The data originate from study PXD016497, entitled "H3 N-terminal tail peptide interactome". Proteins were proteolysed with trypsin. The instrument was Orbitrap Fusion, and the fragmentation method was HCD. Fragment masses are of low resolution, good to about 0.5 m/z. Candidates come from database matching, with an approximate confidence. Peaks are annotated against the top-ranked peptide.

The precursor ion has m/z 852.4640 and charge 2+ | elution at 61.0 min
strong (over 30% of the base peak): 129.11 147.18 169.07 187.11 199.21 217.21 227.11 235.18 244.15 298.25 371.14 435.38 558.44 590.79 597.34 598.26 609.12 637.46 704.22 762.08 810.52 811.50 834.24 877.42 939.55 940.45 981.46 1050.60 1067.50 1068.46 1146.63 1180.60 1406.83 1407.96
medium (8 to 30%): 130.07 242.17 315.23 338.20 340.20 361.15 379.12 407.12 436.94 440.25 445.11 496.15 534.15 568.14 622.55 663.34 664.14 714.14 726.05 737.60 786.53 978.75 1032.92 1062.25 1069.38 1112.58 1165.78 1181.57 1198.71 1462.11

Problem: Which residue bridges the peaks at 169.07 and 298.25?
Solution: The match is glutamate (E): gap 129.18, residue mass 129.04.

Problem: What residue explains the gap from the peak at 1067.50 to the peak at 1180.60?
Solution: Taking the difference yields 113.10, in agreement with leucine or isoleucine (L/I), residue mass 113.08.

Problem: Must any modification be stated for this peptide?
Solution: No, none to report.

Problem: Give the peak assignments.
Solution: y1-H2O (129.11); y1 (147.18); b2 (169.07); y2 (244.15); b3 (298.25); y3 (315.23); a5 (496.15); y11(2+) (590.79); b6 (637.46); y13(2+) (704.22); y8 (810.52); b8-NH3 (877.42); y9 (939.55); y9 iso1 (940.45); y10 (1067.50); y11 (1180.60); y11 iso1 (1181.57); y13 (1406.83); y13 iso1 (1407.96)

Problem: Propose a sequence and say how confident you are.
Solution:
* APEPEIQEPVLSVAPK 99%

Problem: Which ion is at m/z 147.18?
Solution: The peak at m/z 147.18 is assigned to y1, which represents the last residue (K), charge 1+.

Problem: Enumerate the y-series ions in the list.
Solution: y1, y2, y3, y8, y9, y10, y11 and y13.

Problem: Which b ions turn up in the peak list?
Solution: b2, b3 and b6.

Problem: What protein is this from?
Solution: G-patch domain-containing protein (gpatch1.L, A0A974D322), residues 778 to 793.